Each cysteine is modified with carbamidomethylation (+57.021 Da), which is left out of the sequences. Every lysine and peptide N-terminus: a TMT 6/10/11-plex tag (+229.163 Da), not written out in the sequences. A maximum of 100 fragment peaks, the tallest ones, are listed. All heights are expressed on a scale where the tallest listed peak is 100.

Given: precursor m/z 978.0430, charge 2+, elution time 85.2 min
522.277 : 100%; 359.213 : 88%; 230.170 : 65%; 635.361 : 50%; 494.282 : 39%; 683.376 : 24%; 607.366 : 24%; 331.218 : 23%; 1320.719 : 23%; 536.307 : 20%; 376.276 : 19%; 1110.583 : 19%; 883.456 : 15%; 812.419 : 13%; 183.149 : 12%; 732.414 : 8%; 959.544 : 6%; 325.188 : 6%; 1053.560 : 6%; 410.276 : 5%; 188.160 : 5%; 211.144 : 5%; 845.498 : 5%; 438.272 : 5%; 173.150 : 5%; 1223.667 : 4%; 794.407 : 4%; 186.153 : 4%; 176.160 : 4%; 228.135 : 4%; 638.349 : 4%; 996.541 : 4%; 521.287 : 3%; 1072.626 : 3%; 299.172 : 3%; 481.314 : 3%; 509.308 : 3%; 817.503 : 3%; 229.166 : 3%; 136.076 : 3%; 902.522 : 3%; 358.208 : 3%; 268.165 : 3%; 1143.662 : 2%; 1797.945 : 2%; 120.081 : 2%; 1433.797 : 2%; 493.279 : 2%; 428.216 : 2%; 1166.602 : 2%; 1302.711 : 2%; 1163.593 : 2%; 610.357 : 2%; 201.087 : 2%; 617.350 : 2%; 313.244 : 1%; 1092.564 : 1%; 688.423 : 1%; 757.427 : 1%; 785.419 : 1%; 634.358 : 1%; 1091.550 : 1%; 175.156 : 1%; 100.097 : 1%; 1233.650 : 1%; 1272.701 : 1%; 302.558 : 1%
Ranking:
- EYLPIGGLAEFCK (99%)
Elemental formula: C85[13C]8H145N17[15N]2O24S | Theoretical neutral mass: 1954.0640 Da | Precursor mass error: +3.8 ppm | Share of listed intensity explained: 91% | Backbone bonds with an ion: 12 of 12 | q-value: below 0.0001 | Protein's organism: Mus musculus
Matched peaks:
m/z 120.08: immonium F
m/z 136.08: immonium Y
m/z 183.15: int. LP-CO
m/z 201.09: int. AE
m/z 211.14: int. LP
m/z 228.14: int. IGG
m/z 230.17: tag ion
m/z 268.17: int. PIG
m/z 299.17: int. GGLA
m/z 325.19: int. PIGG
m/z 331.22: a1
m/z 359.21: b1
m/z 376.28: y1
m/z 438.27: int. PIGGL
m/z 494.28: a2
m/z 509.31: int. PIGGLA
m/z 522.28: b2
m/z 536.31: y2
m/z 607.37: a3
m/z 617.35: b3-H2O
m/z 635.36: b3
m/z 683.38: y3
m/z 732.41: b4
m/z 794.41: y4-H2O
m/z 812.42: y4
m/z 817.50: a5
m/z 845.50: b5
m/z 883.46: y5
m/z 902.52: b6
m/z 959.54: b7
m/z 996.54: y6
m/z 1053.56: y7
m/z 1072.63: b8
m/z 1092.56: y8-H2O
m/z 1110.58: y8
m/z 1143.66: b9
m/z 1223.67: y9
m/z 1272.70: b10
m/z 1302.71: y10-H2O
m/z 1320.72: y10
m/z 1433.80: y11

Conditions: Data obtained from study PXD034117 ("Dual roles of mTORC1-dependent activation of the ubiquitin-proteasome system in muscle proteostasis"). Species sampled: Mus musculus. Conditions of this sample: material: skeletal muscle. Peptides were produced with trypsin as the protease. Instrument for these spectra: Q Exactive HF.